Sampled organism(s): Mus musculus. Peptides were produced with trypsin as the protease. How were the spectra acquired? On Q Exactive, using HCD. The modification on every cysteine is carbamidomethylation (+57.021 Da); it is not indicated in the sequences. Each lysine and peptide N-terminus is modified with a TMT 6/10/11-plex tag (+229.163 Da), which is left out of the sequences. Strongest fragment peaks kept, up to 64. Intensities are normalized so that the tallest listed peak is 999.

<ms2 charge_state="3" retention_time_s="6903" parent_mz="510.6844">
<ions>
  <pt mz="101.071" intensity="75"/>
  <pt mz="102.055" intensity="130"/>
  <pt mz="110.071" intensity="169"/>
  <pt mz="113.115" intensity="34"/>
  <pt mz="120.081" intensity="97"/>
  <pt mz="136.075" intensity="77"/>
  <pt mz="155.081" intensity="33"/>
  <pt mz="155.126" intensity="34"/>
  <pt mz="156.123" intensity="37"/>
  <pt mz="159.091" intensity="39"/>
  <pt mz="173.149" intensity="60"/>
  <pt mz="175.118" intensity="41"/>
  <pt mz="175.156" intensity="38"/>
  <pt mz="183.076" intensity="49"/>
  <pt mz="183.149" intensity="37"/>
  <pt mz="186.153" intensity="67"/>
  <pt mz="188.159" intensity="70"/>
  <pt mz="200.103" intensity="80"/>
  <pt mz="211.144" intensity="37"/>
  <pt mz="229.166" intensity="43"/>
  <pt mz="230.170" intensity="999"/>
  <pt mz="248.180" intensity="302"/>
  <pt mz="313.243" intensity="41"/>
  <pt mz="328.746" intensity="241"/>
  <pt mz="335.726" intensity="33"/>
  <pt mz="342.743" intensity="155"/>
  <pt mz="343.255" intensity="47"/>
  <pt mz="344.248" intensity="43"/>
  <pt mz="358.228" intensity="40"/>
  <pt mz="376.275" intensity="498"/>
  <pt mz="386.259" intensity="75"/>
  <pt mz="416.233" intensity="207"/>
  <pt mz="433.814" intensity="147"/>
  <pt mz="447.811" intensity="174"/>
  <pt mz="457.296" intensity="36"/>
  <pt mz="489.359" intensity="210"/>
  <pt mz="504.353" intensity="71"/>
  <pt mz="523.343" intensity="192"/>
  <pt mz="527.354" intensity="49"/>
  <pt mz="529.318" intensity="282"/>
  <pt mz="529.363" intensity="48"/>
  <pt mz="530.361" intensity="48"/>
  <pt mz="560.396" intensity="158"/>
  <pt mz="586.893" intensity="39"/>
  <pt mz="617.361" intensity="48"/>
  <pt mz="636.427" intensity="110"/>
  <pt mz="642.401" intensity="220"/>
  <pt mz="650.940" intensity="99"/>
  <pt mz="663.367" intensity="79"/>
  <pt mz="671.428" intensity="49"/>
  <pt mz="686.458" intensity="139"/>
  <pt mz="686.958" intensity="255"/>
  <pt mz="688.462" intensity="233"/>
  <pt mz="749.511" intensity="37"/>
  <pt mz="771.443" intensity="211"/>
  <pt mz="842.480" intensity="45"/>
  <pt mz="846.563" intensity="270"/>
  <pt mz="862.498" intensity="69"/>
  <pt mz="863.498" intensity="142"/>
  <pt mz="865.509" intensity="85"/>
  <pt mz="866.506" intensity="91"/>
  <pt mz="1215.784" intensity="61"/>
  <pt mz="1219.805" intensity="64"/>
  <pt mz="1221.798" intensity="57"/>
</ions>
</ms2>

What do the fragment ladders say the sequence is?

Taking the precursor at m/z 510.6844 with its charge of 3+, we get a neutral mass of 1529.031 Da.

y ladder, starting at 19.018 for water plus a proton, read from the C-terminus:
y1 376.275: +357.257 = K(+229.16)
y2 523.343: +147.068 = F
y3 636.427: +113.084 = L/I
y4 749.511: +113.084 = L/I
y5 846.563: +97.052 = P
Last y -> MH+ (whole peptide): 683.48 = a gap that could be K(+229.16) + P, after taking off the terminal +229.16

What the steps support is <683.48>PLLFK; they leave the rest open. Each L may be isoleucine.

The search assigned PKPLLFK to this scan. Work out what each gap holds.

The gap of 683.48 is (tmt)-PK(tmt), calculated 683.474.
Total: 1529.031 Da calculated, 1529.031 Da from the precursor.

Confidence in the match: confident, 99%
Peak labels: 376.275 = y1, 523.343 = y2, 636.427 = y3, 749.511 = y4, 846.563 = y5, 342.743 = b2^2, 447.811 = b4^2, 504.353 = b5^2, 120.081 = immonium F, 230.170 = whole tag